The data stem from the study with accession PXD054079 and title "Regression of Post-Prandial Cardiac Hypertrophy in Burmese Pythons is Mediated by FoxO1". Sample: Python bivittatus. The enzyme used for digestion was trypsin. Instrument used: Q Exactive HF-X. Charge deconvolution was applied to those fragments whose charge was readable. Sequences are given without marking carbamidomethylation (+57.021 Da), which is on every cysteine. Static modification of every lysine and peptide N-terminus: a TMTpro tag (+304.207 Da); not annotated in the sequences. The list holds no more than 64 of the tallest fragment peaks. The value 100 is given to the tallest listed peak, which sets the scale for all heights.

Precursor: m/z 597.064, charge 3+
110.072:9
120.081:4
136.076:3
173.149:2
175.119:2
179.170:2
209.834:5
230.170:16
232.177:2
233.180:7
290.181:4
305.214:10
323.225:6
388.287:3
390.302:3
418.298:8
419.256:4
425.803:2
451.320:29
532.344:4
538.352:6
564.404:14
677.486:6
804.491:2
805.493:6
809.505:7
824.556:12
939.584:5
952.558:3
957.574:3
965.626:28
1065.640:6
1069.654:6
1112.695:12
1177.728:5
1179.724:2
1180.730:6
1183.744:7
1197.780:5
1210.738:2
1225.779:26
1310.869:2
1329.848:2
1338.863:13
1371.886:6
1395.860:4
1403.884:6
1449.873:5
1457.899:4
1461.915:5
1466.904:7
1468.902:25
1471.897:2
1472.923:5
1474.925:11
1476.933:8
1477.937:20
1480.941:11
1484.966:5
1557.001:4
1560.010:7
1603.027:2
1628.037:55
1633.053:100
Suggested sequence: LKDFLIK
Estimated confidence: 0.50
Competing matches: IKDFILK, 0.50
I/L variants: identical fragment masses.
Observed mass: 1788.170 Da
Assignments for the first candidate:
- immonium F, 120.081
- intact tag, 305.214
- a1, 390.302
- b1, 418.298
- b2^2+, 425.803
- y1, 451.320
- y2, 564.404
- y3, 677.486
- y4, 824.556
- y5, 939.584
- b3, 965.626
- b4, 1112.695
- a5, 1197.780
- b5, 1225.779
- a6, 1310.869
- b6, 1338.863
- y6, 1371.886